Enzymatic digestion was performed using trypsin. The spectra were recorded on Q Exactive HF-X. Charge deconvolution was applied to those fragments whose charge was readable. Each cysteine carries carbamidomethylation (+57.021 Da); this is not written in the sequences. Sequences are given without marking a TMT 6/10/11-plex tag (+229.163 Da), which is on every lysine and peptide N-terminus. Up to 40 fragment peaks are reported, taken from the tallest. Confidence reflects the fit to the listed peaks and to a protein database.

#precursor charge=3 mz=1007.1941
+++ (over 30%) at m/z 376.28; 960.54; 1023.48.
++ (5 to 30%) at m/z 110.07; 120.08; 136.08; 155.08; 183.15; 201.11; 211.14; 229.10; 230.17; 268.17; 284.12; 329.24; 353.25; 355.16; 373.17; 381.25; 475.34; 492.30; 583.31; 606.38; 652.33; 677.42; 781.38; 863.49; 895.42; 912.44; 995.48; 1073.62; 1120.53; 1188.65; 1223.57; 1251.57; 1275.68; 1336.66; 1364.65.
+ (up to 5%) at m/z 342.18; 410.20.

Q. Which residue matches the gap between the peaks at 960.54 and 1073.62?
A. Gap: 113.08 | Match: leucine or isoleucine (L/I) | Residue mass: 113.08

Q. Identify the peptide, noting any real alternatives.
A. VYCENQPMLPIGLSDIPGEAMVK
Reliability: 99%
Alternative assignments: nothing close

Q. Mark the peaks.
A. y7 (960.54), b6 (1023.48), y1 (376.28), b8 (1251.57), b9 (1364.65), intact tag (230.17), b5 (895.42), int PIG (268.17), int LP-CO (183.15), int PIGLSD (583.31), y2 (475.34), b7 (1120.53), y4 (677.42), y3 (606.38), int PGEA (355.16), b4 (781.38), a6 (995.48), int PM (229.10), b3 (652.33), y6 (863.49), b2 (492.30), int LP (211.14), int PGE (284.12), a9 (1336.66), y8 (1073.62), int LPIG (381.25), b1 (329.24), int PM-CO (201.11), y10 (1275.68), immonium Y (136.08), a8 (1223.57), int PG (155.08), int GLSD (373.17), y9 (1188.65), int PML (342.18)

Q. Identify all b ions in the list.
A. b1, b2, b3, b4, b5, b6, b7, b8 and b9.

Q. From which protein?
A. Casein kinase II subunit beta (CSNK2B, P67870), residues 112 to 134.

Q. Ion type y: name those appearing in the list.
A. y1, y2, y3, y4, y6, y7, y8, y9 and y10.